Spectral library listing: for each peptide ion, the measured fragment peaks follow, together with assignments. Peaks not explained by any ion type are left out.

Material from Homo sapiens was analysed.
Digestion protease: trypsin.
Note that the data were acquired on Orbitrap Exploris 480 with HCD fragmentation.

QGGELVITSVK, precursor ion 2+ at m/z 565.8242
129.102 : 0.11 = y(1)-H2O
130.086 : 0.09 = y(1)-NH3
147.113 : 0.23 = y(1)
168.077 : 0.05 = b(2)-H2O
169.061 : 0.04 = b(2)-NH3
186.087 : 0.06 = b(2)
225.098 : 0.03 = b(3)-H2O
226.083 : 0.04 = b(3)-NH3
246.181 : 0.05 = y(2)
300.155 : 0.07 = internal GEL
333.213 : 0.10 = y(3)
354.141 : 0.06 = b(4)-H2O
355.125 : 0.33 = b(4)-NH3
434.261 : 0.20 = y(4)
468.209 : 0.22 = b(5)-NH3
547.345 : 0.41 = y(5)
556.819 : 1.00 = p-H2O++
646.413 : 0.39 = y(6)
679.379 : 0.04 = b(7)-H2O
759.497 : 0.21 = y(7)
867.457 : 0.03 = b(9)-H2O
888.537 : 0.03 = y(8)
945.562 : 0.07 = y(9)
1002.579 : 0.12 = y(10)
Confidence: 99%